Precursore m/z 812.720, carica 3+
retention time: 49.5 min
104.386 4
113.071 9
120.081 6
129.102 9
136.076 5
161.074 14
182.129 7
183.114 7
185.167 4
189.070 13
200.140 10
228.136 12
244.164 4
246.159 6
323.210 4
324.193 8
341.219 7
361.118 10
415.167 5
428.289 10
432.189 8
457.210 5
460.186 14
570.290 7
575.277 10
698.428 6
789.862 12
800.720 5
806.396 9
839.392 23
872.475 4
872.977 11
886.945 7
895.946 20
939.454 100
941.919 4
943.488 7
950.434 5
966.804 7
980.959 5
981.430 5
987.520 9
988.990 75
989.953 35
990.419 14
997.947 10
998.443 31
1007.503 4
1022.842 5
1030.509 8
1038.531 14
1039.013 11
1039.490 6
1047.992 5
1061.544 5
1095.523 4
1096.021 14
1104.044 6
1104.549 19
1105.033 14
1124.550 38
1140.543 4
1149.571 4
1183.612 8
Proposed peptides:
1) GMGDVVSLVERAQEQFDEAEAR 90%
PTMs: none; Calculated mass: 2435.1387 Da; Explained intensity: 48%; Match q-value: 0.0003; Source protein: Signal recognition particle protein (ffh, F0RF31); Location: 295-316; Protein's organism: Cellulophaga lytica; Measured neutral mass: 2435.138 Da; Order not shown by the fragments: G1-M2, G3-D4, E10-D17, E18-E20, A21-R22
What each peak is: 939.454: y16^2; 988.990: y17^2; 1124.550: y20^2; 839.392: y14^2; 895.946: y15^2; 1038.531: y18^2; 460.186: b5; 161.074: a2; 189.070: b2; 789.862: y13^2; 361.118: b4; 575.277: y5; 432.189: a5; 886.945: y15-18^2; 120.081: immonium F; 246.159: y2

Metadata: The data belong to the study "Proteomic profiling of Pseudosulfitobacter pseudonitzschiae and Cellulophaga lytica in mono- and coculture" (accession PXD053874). Organisms in this study: Cellulophaga lytica and Pseudosulfitobacter pseudonitzschiae. The sample: material: cells from agar colonies; medium: RMAR agar (1.2% agar). The peptides result from digestion with trypsin. Instrument = Orbitrap Exploris 480; fragmentation = HCD.